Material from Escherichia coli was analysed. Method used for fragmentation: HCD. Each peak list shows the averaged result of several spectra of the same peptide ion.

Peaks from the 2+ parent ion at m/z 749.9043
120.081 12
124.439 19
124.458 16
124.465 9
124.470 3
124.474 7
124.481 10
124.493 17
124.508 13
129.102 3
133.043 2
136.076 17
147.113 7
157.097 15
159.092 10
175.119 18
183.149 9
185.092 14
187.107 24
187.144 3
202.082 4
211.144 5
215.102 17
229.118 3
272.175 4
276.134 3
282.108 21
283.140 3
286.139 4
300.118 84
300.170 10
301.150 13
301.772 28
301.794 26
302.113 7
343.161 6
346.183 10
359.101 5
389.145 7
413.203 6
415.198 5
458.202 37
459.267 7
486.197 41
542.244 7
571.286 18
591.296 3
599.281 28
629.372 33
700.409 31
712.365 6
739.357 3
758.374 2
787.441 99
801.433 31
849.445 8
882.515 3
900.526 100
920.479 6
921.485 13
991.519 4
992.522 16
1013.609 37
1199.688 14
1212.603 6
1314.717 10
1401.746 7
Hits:
1) PSDWLLSAGLINGR [secure, 99%]
Modifications: none; Explained intensity: 63%; Source protein: 5-methyltetrahydropteroyltriglutamate--homocysteine methyltransferase (metE, P25665); Residues: 281-294; Protein's organism: Escherichia coli
Matched peaks: 175.12 y1, 346.18 y3, 459.27 y4, 629.37 y6, 700.41 y7, 787.44 y8, 900.53 y9, 1013.61 y10, 1199.69 y11, 1314.72 y12, 1401.75 y13, 185.09 b2, 300.12 b3, 486.20 b4, 599.28 b5, 712.37 b6, 882.52 y9-H2O, 282.11 b3-H2O, 157.10 a2, 458.20 a4, 571.29 a5, 272.18 internal WL-CO, 300.17 internal WL, 302.11 internal DW, 389.15 internal SDW, 415.20 internal DWL, 159.09 immonium W